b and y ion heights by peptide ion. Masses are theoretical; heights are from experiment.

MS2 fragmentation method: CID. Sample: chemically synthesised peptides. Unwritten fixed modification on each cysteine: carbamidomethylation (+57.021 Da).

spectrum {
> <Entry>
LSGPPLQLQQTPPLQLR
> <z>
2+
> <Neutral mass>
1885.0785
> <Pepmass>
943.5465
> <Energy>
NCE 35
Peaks
* 288.20 | 1 "y2"
* 355.20 | 1 "b4"
* 416.26 | 6 "y3"
* 452.25 | 1 "b5"
* 529.35 | 1 "y4"
* 565.33 | 2 "b6"
* 597.35 | 1 "y10^2"
* 626.40 | 4 "y5"
* 661.38 | 1 "y11^2"
* 693.39 | 5 "b7"
* 717.92 | 1 "y12^2"
* 723.45 | 100 "y6"
* 766.45 | 1 "y13^2"
* 806.48 | 12 "b8"
* 824.50 | 21 "y7"
* 934.54 | 35 "b9"
* 952.56 | 8 "y8"
* 1062.59 | 7 "b10"
* 1080.62 | 19 "y9"
* 1163.64 | 31 "b11"
* 1193.70 | 14 "y10"
* 1260.69 | 3 "b12"
* 1321.76 | 9 "y11"
* 1357.75 | 1 "b13"
* 1470.83 | 3 "b14"
* 1598.89 | 2 "b15"
* 1628.95 | 1 "y14"
* 1711.97 | 3 "b16"
}

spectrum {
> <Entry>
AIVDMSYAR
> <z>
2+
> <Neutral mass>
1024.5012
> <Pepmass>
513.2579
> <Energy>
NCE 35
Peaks
* 175.12 | 16 "y1"
* 185.13 | 28 "b2"
* 246.16 | 14 "y2"
* 284.20 | 13 "b3"
* 314.15 | 3 "y5^2"
* 371.66 | 8 "y6^2"
* 399.22 | 17 "b4"
* 409.22 | 17 "y3"
* 421.20 | 30 "y7^2"
* 496.25 | 100 "y4"
* 530.26 | 10 "b5"
* 617.30 | 18 "b6"
* 627.29 | 11 "y5"
* 742.32 | 47 "y6"
* 780.36 | 13 "b7"
* 841.39 | 83 "y7"
* 851.40 | 11 "b8"
* 954.47 | 1 "y8"
}

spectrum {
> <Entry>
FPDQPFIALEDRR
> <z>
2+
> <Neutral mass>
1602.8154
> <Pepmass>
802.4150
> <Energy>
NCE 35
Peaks
* 245.13 | 1 "b2"
* 331.22 | 28 "y2"
* 360.16 | 1 "b3"
* 380.21 | 1 "y6^2"
* 436.75 | 1 "y7^2"
* 446.25 | 3 "y3"
* 488.21 | 3 "b4"
* 510.29 | 3 "y8^2"
* 558.81 | 6 "y9^2"
* 575.29 | 2 "y4"
* 585.27 | 2 "b5"
* 622.84 | 100 "y10^2"
* 680.35 | 60 "y11^2"
* 688.37 | 3 "y5"
* 715.36 | 2 "b12^2"
* 728.88 | 4 "y12^2"
* 732.34 | 2 "b6"
* 759.41 | 14 "y6"
* 845.42 | 2 "b7"
* 872.49 | 1 "y7"
* 916.46 | 2 "b8"
* 1019.56 | 1 "y8"
* 1029.54 | 2 "b9"
* 1116.62 | 4 "y9"
* 1158.58 | 2 "b10"
* 1244.67 | 1 "y10"
* 1273.61 | 21 "b11"
* 1359.70 | 1 "y11"
* 1429.71 | 3 "b12"
}